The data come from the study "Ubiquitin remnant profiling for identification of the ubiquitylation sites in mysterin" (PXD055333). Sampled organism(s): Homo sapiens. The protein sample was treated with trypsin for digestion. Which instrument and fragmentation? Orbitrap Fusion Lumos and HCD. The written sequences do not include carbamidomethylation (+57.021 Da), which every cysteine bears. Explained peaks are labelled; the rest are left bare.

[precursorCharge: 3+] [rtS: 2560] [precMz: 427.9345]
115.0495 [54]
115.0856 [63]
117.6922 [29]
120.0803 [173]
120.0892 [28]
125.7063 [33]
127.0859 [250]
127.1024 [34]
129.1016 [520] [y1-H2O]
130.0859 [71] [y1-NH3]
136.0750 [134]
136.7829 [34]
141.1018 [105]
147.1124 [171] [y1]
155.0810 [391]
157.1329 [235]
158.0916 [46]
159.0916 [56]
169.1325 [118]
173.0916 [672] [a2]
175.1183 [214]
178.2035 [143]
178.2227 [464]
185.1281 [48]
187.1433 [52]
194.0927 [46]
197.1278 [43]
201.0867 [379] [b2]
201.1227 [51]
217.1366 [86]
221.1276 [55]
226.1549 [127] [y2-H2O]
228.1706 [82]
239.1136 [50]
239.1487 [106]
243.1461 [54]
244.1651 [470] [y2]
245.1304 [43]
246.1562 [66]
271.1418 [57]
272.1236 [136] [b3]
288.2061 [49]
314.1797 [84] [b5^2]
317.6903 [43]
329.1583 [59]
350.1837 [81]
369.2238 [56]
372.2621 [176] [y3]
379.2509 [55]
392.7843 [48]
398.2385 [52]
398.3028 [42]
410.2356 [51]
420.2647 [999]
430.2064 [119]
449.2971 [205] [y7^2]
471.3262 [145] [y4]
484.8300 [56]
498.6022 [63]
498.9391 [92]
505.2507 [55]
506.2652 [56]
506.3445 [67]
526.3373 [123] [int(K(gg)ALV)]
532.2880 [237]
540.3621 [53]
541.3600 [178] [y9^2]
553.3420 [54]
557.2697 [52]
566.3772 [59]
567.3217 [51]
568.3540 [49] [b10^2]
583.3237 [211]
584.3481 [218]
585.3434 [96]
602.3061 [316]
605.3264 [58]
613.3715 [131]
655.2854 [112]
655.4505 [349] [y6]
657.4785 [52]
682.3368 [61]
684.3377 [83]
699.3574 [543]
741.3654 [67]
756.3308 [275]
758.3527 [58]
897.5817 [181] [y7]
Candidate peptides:
1) AEAIK(gg)ALVKPK	0.99
Modifications: a diglycine remnant of ubiquitin on K5
Error: +0.0 ppm
Matched intensity: 33%
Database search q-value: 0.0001
Source protein: Large ribosomal subunit protein eL29 (RPL29, P47914)
Organism: Homo sapiens
Precursor neutral mass: 1280.782 Da
Order not fixed by the main ion series: A1-E2, A6-L7